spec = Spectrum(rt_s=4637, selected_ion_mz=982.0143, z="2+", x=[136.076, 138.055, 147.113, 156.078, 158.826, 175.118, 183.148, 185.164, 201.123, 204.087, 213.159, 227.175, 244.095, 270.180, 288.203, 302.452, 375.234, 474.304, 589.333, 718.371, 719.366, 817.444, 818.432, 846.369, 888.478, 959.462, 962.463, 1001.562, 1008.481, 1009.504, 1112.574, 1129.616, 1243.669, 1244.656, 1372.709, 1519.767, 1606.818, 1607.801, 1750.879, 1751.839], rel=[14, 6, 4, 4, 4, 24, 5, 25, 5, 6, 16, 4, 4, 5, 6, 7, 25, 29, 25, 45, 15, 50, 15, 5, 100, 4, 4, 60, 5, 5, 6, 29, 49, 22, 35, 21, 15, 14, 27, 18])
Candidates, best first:
* LVGSSFENQLAVEDVSLR 0.99
Modifications: none | Chemical formula: C85H139N23O30 | Precursor error: +4.2 ppm | Explained intensity: 79% | Cleavages seen: 16 of 17 | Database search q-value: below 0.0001 | Protein: Probable Ufm1-specific protease 2 (100119053, A0A7M7G4X5) | Protein's organism: Nasonia vitripennis | Precursor neutral mass: 1962.014 Da
Labelled peaks:
ion	m/z
y1	175.12
a2	185.16
int. SL	201.12
b2	213.16
b3	270.18
y2	288.20
y3	375.23
y4	474.30
y5	589.33
y6	718.37
y7	817.44
y8	888.48
b9	962.46
y9	1001.56
y10-NH3	1112.57
y10	1129.62
y11	1243.67
y12	1372.71
y13	1519.77
y14	1606.82
y16	1750.88

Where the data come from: Source species: Nasonia vitripennis. Proteolytic enzyme: trypsin. Analysis was carried out on Q Exactive HF.